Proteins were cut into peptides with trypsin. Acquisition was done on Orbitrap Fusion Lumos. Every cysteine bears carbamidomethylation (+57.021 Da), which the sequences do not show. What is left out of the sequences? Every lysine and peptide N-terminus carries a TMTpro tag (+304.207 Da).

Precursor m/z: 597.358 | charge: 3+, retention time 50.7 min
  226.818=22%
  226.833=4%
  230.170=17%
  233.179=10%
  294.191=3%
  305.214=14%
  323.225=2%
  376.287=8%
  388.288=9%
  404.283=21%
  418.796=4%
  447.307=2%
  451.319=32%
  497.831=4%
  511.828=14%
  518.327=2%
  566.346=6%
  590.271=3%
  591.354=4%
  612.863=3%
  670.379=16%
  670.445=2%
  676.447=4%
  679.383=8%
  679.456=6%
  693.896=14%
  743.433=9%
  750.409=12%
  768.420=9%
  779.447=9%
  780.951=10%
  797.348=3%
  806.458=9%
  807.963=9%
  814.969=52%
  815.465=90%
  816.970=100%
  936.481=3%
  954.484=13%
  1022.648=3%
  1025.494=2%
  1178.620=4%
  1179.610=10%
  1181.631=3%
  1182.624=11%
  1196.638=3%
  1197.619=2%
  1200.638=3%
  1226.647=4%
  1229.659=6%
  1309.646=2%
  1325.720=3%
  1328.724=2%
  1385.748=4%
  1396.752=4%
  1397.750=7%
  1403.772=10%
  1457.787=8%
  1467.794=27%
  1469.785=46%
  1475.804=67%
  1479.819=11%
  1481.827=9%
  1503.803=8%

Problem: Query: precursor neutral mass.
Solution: Neutral mass: 1789.052 Da; formula: (m/z − 1.00728) × 3.

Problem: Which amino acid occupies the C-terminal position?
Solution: Lysine, K.

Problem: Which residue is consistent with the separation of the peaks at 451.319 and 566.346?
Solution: The spacing of 115.027 matches aspartate (D), whose residue mass is 115.027.

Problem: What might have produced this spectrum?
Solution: VKGEW[Oxidation]DK
Probability correct: 90%

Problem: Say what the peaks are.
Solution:
| m/z | ion |
|---|---|
| 451.319 | y1 |
| 566.346 | y2 |
| 768.420 | y3 |
| 954.484 | y5 |
| 693.896 | y6(2+) |
| 404.283 | b1 |
| 418.796 | b2(2+) |
| 447.307 | b3(2+) |
| 1022.648 | b4 |
| 511.828 | b4(2+) |
| 612.863 | b5(2+) |
| 670.379 | b6(2+) |
| 750.409 | y3-H2O |
| 936.481 | y5-H2O |
| 376.287 | a1 |
| 591.354 | parent-H2O(3+) |
| 305.214 | whole tag |

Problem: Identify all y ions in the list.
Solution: y1, y2, y3, y5 and y6.

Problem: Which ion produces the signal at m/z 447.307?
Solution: Identity of m/z 447.307: b3(2+) - the first 3 residues (VKG), charge 2+.